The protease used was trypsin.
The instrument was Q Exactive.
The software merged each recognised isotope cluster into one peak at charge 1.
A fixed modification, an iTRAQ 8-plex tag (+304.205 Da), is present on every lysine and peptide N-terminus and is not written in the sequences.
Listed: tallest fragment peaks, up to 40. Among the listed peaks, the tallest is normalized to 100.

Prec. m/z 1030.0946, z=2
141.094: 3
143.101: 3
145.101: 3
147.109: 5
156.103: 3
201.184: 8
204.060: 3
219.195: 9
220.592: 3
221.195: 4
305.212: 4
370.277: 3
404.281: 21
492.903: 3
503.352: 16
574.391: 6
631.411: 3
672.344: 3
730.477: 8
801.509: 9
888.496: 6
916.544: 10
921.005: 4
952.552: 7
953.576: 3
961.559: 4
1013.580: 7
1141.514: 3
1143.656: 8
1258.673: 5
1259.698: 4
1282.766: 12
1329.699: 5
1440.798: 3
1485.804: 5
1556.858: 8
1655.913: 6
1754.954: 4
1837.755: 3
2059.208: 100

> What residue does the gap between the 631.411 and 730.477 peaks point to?
gap=99.066; residue=valine (V); residue mass=99.068

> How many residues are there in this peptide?
Its length is 14 residues.

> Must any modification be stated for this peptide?
Yes, it is modified: deamidation on N7.

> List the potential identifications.
VVAGVAN(deam)ALAHKYH [99%]

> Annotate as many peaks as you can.
cleaved tag = 305.21, b(1)+ = 404.28, b(2)+ = 503.35, b(3)+ = 574.39, b(4)+ = 631.41, b(5)+ = 730.48, b(6)+ = 801.51, y(4)+ = 888.50, b(7)+ = 916.54, b(13)++ = 952.55, y(7)+ = 1143.66, y(8)+ = 1258.67, y(9)+ = 1329.70, y(11)+ = 1485.80, y(12)+ = 1556.86, y(13)+ = 1655.91

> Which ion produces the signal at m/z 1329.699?
Ion y(9)+ is the peak at m/z 1329.699: the last 9 residues (ANALAHKYH), charge 1+.